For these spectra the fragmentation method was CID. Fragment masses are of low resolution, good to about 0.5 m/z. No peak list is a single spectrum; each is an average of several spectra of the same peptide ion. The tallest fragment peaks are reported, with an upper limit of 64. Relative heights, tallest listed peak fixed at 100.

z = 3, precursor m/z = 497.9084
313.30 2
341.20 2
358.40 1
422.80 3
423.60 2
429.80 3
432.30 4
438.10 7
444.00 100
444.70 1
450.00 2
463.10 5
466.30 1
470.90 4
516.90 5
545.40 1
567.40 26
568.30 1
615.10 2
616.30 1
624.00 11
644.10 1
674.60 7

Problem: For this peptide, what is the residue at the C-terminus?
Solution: Lysine, i.e. K.

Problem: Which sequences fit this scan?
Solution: SGTLTTSEVAHNM[+15.9949]K 99%

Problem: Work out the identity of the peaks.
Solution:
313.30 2 ?
341.20 2 ?
358.40 1 ?
422.80 3 y7^2
423.60 2 ?
429.80 3 b9-H2O^2
432.30 4 a5
438.10 7 ?
444.00 100 y12-H2O^3
444.70 1 ?
450.00 2 ?
463.10 5 ?
466.30 1 ?
470.90 4 ?
516.90 5 y9^2
545.40 1 ?
567.40 26 y10^2
568.30 1 ?
615.10 2 ?
616.30 1 ?
624.00 11 y11^2
644.10 1 ?
674.60 7 y12^2

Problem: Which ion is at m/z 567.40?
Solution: The signal at m/z 567.40 corresponds to y10^2, namely the last 10 residues (TTSEVAHNMK), charge 2+.

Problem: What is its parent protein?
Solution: Elongation factor 2 (eft201, O14460), residues 466 to 479.

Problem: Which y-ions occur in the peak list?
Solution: y7, y9, y10, y11 and y12.